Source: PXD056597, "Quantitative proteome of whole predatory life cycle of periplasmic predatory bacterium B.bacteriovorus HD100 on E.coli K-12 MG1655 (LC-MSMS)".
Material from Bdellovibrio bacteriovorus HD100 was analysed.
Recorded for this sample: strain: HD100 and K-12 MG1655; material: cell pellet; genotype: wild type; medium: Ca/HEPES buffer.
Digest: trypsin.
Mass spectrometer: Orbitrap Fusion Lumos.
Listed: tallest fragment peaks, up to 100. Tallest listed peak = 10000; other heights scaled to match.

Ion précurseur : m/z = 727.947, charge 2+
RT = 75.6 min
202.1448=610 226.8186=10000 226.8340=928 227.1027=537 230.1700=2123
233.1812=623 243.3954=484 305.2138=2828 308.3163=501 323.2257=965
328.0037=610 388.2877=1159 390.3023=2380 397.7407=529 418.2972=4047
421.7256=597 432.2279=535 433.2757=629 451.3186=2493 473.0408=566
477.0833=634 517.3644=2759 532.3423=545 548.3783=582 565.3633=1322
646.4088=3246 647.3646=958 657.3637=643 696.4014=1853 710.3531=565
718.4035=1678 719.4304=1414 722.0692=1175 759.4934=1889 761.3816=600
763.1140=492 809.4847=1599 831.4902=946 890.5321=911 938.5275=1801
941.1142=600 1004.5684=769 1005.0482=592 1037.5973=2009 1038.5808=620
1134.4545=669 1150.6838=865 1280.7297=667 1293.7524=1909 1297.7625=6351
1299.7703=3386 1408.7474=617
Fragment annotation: b1 (418.2972), b3 (646.4088), whole tag (305.2138), b2 (517.3644), y1 (451.3186), a1 (390.3023), y6 (1037.5973), b4 (759.4934), y3 (696.4014), y5 (938.5275), y4 (809.4847), p-NH3++ (719.4304), y2 (565.3633), b5 (890.5321), b6 (1004.5684)
Likeliest peptide: [+304.2071]-IVELMNK[+304.2071] (very high, 99%)
PTMs: a TMTpro tag on the N-terminus and a TMTpro tag on K7; Elemental formula: C53[13C]14H117N11[15N]4O17S; Calculated monoisotopic mass: 1453.8824 Da; Intensity explained: 40%; Protein match: HemA protein (hemA, Q6MHU1); Residues: 214-220; Neutral mass: 1453.879 Da; Stretches of unproven order: none